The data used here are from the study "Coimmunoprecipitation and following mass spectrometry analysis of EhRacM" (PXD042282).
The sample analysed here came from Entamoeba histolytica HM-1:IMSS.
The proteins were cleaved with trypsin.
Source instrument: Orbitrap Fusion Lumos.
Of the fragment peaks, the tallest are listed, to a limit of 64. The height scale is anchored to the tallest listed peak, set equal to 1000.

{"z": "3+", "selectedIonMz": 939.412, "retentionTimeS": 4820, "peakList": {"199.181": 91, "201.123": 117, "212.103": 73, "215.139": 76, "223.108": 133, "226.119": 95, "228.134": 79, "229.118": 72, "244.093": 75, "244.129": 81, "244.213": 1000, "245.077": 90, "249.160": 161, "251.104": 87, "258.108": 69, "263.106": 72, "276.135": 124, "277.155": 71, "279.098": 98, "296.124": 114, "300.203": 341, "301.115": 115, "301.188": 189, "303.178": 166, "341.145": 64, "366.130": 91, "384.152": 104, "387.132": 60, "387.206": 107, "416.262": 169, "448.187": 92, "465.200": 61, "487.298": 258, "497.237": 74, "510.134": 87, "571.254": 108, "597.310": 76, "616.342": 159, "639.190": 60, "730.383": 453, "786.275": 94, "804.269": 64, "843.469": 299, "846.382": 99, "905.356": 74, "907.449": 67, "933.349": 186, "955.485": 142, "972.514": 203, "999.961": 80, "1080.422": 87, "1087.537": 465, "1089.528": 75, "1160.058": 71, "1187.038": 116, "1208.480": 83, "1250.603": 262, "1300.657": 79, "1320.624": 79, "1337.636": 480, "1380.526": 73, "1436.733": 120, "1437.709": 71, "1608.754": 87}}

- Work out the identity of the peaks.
  y2 = 303.178; y3 = 416.262; y4 = 487.298; y5 = 616.342; y6 = 730.383; y7 = 843.469; y8 = 972.514; y9 = 1087.537; y10 = 1250.603; y11 = 1337.636; y14 = 1608.754; b2 = 277.155; b6 = 786.275; b7 = 933.349; b8 = 1080.422; b9 = 1208.480; b11 = 1380.526; y8-NH3 = 955.485; a2 = 249.160; a7 = 905.356; IS internal = 201.123; SY-CO internal = 223.108; IN internal = 228.134; NE internal = 244.093; DE internal = 245.077; SY internal = 251.104; FQ internal = 276.135; YD internal = 279.098; QGD internal = 301.115; SYD internal = 366.130; DVSY internal = 465.200; SM(ox)C(cam)D internal = 510.134

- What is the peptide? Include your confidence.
  YISM(ox)C(cam)DFFQGDVSYDEINEALQR
Confidence: secure
Competing matches: none found

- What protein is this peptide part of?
  Tubulin gamma chain (G-TUB, P54401), residues 307 to 329.

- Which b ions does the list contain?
  b2, b6, b7, b8, b9 and b11.

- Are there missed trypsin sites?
  The peptide contains none.